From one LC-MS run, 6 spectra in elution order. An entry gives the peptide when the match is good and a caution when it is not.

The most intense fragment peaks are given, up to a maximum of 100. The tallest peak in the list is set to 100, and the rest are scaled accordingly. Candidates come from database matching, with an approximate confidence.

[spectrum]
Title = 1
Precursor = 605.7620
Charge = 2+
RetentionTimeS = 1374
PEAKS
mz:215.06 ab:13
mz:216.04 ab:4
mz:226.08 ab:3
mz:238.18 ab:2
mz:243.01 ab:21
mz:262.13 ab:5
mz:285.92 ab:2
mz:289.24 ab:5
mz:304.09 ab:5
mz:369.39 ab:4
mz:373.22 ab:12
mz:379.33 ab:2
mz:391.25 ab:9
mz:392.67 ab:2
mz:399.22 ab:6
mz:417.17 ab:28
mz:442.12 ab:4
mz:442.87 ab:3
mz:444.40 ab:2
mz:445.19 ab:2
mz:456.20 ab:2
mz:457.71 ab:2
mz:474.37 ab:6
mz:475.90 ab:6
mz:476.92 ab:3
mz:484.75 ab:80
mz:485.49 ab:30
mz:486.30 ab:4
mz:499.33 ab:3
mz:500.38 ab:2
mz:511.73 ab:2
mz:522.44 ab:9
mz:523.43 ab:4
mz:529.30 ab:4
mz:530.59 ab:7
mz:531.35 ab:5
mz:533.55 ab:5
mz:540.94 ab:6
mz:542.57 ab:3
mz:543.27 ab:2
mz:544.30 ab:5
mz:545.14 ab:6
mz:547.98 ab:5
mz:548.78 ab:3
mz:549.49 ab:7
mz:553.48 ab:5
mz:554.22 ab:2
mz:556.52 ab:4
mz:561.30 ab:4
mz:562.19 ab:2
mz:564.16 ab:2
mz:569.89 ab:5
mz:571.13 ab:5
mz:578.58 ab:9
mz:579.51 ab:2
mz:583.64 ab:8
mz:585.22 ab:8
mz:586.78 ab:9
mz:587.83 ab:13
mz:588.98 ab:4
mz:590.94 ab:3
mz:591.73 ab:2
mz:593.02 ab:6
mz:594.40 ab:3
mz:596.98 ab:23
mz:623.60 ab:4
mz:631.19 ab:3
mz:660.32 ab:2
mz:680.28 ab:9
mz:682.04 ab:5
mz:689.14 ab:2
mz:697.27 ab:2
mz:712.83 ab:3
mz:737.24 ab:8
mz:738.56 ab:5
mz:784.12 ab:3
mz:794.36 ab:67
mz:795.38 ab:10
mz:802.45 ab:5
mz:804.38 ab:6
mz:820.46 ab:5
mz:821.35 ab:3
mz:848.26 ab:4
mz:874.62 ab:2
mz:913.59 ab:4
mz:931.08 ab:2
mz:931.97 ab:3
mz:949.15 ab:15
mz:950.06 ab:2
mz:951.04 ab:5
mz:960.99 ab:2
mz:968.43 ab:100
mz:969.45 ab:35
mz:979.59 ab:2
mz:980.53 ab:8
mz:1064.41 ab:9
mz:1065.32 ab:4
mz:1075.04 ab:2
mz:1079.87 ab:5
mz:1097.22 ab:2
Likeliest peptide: LEC[+71.0371]GGSAMEDK
Match confidence: probable, 90%
Matched peaks: 215.06 a2, 243.01 b2, 262.13 y2, 373.22 y3-H2O, 391.25 y3, 399.22 b3-H2O, 417.17 b3, 456.20 b4-H2O, 484.75 y9^2, 522.44 y4, 523.43 y4 M+1, 596.98 parent-H2O^2, 680.28 y6, 737.24 y7, 794.36 y8, 795.38 y8 M+1, 820.46 b8, 821.35 b8 M+1, 949.15 b9, 950.06 b9 M+1, 968.43 y9, 969.45 y9 M+1, 1064.41 b10, 1065.32 b10 M+1

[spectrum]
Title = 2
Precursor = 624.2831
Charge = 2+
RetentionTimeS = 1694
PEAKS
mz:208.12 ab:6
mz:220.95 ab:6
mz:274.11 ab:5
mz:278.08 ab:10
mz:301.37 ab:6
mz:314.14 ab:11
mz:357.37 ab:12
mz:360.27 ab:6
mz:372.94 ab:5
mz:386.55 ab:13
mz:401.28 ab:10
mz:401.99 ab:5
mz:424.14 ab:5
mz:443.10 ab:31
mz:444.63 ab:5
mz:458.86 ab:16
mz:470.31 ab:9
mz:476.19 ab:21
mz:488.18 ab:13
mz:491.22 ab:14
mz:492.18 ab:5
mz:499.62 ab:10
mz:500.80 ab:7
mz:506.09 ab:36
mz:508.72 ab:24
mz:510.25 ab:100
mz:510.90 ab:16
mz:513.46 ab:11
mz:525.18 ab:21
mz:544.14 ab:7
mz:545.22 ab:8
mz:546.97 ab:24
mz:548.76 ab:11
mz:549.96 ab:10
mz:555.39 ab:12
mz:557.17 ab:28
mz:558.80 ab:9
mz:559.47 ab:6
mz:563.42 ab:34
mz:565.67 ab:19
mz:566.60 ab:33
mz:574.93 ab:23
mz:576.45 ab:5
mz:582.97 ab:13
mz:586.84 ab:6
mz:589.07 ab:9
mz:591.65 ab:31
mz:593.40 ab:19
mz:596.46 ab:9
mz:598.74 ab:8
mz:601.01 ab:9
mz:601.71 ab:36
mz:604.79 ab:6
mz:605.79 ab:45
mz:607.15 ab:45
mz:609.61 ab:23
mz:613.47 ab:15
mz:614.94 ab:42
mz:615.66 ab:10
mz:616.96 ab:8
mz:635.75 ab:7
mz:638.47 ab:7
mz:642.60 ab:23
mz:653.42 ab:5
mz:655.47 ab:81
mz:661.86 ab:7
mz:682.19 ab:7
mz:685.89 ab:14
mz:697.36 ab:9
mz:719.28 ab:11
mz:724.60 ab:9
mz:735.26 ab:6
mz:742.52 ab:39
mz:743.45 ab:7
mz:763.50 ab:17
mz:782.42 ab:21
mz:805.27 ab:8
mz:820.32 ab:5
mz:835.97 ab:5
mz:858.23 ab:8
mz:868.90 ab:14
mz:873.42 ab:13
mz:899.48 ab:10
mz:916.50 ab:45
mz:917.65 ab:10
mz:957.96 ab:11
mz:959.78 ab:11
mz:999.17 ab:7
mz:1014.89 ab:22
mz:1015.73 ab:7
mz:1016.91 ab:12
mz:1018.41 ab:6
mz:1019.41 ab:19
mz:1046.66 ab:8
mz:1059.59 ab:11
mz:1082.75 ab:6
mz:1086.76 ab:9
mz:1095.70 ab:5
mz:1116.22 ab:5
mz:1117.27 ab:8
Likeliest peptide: MTVC[+71.0371]SPDGPGGR
Match confidence: probable, 90%
Matched peaks: 314.14 b3-H2O, 386.55 y4, 443.10 y5, 458.86 y9^2, 488.18 b4-H2O, 506.09 b4, 593.40 b5, 614.94 parent-H2O^2, 638.47 y7-NH3, 655.47 y7, 742.52 y8, 743.45 y8 M+1, 805.27 b7, 899.48 y9-NH3, 916.50 y9, 917.65 y9 M+1

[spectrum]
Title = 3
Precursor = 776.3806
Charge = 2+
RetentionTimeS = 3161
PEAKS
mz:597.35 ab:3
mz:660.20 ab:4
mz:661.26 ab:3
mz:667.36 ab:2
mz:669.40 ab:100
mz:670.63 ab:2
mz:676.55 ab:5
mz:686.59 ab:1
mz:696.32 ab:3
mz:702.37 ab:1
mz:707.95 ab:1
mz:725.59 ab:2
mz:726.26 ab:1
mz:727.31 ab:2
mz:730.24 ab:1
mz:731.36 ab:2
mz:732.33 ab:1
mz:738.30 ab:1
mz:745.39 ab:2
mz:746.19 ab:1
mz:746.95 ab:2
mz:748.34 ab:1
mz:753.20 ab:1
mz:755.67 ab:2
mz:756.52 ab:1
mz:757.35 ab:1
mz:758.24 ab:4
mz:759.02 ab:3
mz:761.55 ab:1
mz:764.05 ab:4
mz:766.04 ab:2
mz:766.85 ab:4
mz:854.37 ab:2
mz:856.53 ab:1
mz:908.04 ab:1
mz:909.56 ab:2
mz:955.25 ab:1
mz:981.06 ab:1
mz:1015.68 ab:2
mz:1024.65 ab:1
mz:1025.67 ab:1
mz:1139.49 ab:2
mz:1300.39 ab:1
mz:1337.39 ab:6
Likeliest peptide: TIPTDDNVVC[+71.0371]FTR
Match confidence: probable, 90%
Matched peaks: 597.35 y4, 660.20 y11-H2O^2, 669.40 y11^2, 696.32 y5

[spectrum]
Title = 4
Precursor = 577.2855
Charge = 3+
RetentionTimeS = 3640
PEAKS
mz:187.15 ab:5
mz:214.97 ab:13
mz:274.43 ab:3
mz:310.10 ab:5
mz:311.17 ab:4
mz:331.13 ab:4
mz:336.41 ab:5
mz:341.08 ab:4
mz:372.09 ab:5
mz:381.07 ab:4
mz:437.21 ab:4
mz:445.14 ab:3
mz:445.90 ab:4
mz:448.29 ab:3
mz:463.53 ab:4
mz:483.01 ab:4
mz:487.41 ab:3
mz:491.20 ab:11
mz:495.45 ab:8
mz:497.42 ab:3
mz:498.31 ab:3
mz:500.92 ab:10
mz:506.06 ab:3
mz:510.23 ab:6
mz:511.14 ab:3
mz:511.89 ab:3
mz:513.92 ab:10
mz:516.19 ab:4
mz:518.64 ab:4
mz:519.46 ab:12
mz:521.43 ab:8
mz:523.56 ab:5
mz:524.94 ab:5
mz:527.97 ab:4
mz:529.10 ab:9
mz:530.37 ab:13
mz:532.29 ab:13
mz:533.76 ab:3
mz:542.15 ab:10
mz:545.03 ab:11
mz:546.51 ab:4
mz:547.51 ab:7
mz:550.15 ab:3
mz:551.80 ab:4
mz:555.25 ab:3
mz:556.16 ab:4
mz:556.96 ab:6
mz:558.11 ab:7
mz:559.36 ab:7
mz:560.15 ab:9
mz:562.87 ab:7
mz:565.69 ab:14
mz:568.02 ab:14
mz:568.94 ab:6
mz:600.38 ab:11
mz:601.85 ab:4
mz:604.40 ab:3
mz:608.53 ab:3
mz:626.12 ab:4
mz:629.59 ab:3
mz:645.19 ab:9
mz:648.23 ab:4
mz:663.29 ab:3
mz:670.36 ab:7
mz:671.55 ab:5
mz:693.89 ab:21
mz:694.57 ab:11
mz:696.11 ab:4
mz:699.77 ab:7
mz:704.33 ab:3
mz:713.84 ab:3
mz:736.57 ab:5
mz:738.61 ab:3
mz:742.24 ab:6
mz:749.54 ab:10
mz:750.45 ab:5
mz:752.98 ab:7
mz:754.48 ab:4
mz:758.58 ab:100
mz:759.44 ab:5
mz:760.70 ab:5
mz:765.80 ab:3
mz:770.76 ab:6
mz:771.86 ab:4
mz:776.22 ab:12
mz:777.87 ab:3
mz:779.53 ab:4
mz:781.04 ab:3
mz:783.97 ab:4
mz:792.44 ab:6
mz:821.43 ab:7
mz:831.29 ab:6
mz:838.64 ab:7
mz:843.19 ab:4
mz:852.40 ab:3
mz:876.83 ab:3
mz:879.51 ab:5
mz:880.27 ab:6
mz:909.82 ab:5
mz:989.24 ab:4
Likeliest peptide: DVESC[+71.0371]HDMAALNILK
Match confidence: probable, 90%
Matched peaks: 214.97 b2, 487.41 y4, 521.43 b9-H2O^2, 530.37 b9^2, 565.69 b10^2, 600.38 y5, 693.89 y12^2, 742.24 b6, 749.54 y13-H2O^2, 758.58 y13^2

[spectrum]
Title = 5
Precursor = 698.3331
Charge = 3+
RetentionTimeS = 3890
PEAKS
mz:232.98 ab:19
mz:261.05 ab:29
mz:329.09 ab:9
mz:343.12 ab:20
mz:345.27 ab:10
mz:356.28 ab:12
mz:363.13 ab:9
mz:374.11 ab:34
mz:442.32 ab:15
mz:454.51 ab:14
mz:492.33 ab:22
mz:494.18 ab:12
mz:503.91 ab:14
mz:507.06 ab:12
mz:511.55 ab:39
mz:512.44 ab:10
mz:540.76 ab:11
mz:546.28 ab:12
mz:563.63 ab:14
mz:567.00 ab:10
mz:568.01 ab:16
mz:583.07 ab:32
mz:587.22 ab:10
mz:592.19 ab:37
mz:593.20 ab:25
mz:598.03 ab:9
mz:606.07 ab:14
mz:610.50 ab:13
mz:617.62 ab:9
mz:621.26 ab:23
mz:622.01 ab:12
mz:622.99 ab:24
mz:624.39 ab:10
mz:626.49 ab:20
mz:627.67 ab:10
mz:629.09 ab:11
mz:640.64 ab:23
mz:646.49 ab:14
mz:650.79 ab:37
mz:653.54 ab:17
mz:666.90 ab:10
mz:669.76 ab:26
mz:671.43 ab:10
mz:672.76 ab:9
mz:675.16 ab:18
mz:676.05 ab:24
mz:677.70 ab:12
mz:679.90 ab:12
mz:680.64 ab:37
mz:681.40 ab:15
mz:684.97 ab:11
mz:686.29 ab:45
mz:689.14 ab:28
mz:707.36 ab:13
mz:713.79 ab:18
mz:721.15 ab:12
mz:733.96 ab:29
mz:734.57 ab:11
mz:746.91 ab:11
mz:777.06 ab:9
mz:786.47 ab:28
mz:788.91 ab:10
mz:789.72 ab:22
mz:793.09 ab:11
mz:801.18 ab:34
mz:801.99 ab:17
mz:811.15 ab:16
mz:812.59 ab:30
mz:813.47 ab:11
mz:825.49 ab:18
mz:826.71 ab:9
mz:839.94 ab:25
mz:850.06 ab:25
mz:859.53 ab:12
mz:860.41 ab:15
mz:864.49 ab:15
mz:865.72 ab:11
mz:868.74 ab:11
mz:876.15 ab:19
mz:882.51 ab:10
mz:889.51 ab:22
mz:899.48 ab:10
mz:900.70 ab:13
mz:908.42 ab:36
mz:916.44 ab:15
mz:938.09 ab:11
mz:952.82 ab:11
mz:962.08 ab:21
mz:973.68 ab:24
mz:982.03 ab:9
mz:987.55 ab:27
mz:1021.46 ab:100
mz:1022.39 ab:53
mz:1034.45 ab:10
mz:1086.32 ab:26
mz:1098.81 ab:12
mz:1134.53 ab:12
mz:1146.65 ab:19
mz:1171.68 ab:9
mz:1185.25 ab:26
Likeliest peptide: AVGDTVAEDEVVC[+71.0371]EIETDK
Match confidence: probable, 90%
Matched peaks: 343.12 b4, 363.13 y3, 494.18 b10^2, 680.64 b13^2, 801.18 b15^2, 825.49 y14^2, 908.42 y7, 916.44 b17^2, 962.08 y17^2, 1086.32 b11

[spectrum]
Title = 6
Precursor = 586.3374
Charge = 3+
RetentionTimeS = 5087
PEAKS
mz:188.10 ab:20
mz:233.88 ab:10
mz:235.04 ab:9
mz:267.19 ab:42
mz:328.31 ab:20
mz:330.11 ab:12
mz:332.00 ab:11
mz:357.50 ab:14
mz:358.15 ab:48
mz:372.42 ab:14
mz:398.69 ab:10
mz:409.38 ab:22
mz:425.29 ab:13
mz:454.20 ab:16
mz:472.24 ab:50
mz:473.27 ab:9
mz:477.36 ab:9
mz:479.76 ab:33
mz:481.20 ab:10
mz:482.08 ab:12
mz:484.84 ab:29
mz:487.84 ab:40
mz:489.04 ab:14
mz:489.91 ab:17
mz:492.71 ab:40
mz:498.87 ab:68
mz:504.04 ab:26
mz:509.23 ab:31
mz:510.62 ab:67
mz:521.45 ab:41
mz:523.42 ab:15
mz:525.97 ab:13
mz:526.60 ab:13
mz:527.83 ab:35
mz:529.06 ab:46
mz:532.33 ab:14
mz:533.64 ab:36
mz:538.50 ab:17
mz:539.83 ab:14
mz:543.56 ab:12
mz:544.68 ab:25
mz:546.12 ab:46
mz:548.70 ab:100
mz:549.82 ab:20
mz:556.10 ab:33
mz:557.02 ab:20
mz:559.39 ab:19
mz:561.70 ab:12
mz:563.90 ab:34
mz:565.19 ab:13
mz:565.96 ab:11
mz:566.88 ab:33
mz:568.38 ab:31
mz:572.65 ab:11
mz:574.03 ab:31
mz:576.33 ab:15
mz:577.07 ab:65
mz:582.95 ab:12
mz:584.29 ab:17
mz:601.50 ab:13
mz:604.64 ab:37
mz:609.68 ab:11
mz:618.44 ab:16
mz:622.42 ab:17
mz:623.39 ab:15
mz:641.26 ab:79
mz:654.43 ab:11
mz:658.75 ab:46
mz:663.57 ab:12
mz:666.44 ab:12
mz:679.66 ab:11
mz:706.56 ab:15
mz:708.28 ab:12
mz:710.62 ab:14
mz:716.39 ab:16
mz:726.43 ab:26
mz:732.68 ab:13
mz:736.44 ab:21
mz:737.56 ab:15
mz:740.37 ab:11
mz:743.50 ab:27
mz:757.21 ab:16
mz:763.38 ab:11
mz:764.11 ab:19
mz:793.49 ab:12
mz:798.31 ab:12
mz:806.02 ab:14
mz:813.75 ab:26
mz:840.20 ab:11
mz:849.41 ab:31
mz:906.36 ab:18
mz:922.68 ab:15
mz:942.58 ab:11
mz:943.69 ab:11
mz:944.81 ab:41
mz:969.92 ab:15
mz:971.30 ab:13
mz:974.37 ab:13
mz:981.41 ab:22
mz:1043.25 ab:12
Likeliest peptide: no confident match

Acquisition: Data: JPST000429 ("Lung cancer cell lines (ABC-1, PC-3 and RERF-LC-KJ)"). Source organism: Homo sapiens. Sample conditions: strain: ABC-1; material: cells; health: lung adenocarcinoma. Protein cleavage by trypsin. The instrument in this experiment was LTQ Orbitrap; ions were fragmented by CID. Fragments were measured at unit resolution, so match them within 0.5 m/z.